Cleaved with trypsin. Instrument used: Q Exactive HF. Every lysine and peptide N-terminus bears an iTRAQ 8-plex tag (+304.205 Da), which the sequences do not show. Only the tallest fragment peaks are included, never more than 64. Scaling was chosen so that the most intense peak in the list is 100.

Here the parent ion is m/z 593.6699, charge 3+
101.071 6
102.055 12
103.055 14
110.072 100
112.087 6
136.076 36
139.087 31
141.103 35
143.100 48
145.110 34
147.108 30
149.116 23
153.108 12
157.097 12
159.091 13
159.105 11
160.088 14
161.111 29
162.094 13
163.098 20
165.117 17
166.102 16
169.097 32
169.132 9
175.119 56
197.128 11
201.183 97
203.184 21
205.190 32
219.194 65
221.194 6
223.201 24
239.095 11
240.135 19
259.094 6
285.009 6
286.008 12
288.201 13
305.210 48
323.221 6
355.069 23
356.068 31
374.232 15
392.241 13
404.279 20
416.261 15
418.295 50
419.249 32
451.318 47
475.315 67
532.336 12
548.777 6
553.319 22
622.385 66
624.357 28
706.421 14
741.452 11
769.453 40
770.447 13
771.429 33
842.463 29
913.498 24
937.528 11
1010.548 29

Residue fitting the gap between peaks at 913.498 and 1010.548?
The distance between the peaks is 97.050, which fits the residue mass of proline (P), 97.053.

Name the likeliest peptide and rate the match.
IGFFPAAFAHQLR - near certain, 99%

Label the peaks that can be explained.
imm. H = 110.072 | b2 = 475.315 | b3 = 622.385 | y1 = 175.119 | b1 = 418.295 | cleaved tag = 305.210 | b4 = 769.453 | y6 = 771.429 | y9 = 1010.548 | y7 = 842.463 | y5 = 624.357 | y8 = 913.498 | y4 = 553.319 | PAA internal = 240.135 | y3 = 416.261 | y2 = 288.201 | imm. R-NH3 = 112.087 | imm. Q = 101.071

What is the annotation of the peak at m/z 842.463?
Peak at m/z 842.463, assigned y7: the last 7 residues (AFAHQLR), charge 1+.

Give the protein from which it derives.
SH3 and cysteine rich domain (A0A3Q1GE42), residues 375 to 387; the same sequence is also encoded elsewhere (other genes: 2).